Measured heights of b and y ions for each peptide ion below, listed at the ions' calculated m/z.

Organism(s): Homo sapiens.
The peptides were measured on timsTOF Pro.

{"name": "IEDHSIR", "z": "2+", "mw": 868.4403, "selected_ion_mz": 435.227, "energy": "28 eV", "peak_mz": [375.235, 512.294, 582.252, 627.321, 756.363], "I": [100, 94, 47, 46, 53], "label": ["y3", "y4", "b5", "y5", "y6"]}

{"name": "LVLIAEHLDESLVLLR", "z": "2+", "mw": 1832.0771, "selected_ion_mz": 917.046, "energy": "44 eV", "peak_mz": [326.244, 439.328, 613.440, 776.466, 829.514, 889.551, 944.541, 1004.578, 1057.625, 1194.684, 1323.727, 1394.764], "I": [66, 84, 49, 100, 46, 49, 30, 46, 66, 31, 31, 19], "label": ["b3", "b4", "y5", "b7", "y7", "b8", "y8", "b9", "y9", "y10", "y11", "y12"]}

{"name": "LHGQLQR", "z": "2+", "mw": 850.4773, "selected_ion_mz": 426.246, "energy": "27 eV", "peak_mz": [251.150, 416.262, 436.230, 544.320, 549.314, 601.342, 738.401], "I": [43, 30, 15, 27, 26, 100, 10], "label": ["b2", "y3", "b4", "y4", "b5", "y5", "y6"]}

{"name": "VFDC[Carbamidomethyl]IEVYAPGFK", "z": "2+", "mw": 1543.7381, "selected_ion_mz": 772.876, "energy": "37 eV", "peak_mz": [362.171, 448.255, 519.293, 522.202, 635.286, 682.356, 764.328, 863.397, 910.467, 1023.551, 1298.609], "I": [100, 41, 92, 38, 30, 70, 40, 43, 33, 39, 19], "label": ["b3", "y4", "y5", "b4", "b5", "y6", "b6", "b7", "y8", "y9", "y11"]}

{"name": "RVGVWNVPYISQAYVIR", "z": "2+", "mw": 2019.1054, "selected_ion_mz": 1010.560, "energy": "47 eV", "peak_mz": [313.198, 621.372, 811.457, 1071.573, 1399.748], "I": [63, 100, 72, 34, 55], "label": ["b3", "y5", "b7", "b9", "b12"]}